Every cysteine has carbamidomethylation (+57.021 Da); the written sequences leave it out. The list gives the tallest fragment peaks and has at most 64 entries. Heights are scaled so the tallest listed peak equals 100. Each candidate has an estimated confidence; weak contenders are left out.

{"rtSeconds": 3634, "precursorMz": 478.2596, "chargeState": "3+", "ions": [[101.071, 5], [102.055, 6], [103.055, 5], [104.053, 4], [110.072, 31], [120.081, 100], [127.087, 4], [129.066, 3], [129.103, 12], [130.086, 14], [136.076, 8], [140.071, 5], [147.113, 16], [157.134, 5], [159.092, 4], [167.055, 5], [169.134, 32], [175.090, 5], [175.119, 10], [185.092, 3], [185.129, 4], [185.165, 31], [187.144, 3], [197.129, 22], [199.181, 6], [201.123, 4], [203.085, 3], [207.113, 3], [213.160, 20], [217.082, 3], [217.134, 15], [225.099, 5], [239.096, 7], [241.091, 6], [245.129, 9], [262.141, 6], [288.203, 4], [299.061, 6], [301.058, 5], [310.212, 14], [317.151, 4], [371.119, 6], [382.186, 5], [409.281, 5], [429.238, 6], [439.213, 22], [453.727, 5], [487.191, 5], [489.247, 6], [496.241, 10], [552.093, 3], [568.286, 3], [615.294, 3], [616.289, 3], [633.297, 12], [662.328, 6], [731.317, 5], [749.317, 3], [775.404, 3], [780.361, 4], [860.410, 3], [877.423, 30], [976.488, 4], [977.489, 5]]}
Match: FPVLVPFHSFDK
Est. probability: 0.99
Competing matches: none found
Error: +1.3 ppm; Intensity explained: 73%; Bond coverage: 9 of 11; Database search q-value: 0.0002; Order not shown by the fragments: V3-L4, S9-F10
Fragment assignments: Imm-H at 110.072, Imm-F at 120.081, y(1)-H2O at 129.103, y(1)-NH3 at 130.086, y(1) at 147.113, internal-PV-CO at 169.134, internal-VL-CO at 185.165, internal-PV at 197.129, internal-VL at 213.160, a(2) at 217.134, internal-HS at 225.099, b(2) at 245.129, y(2) at 262.141, internal-PVL at 310.212, y(5)++ at 317.151, internal-PFH at 382.186, internal-PVLV at 409.281, y(11)+++ at 429.238, y(7)++ at 439.213, internal-HSFD at 487.191, y(4) at 496.241, y(5)-H2O at 615.294, internal-PFHSF at 616.289, y(5) at 633.297, internal-PFHSFD at 731.317, y(6) at 780.361, y(7)-NH3 at 860.410, y(7) at 877.423, y(8) at 976.488

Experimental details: Digested with trypsin. Ions fragmented via HCD.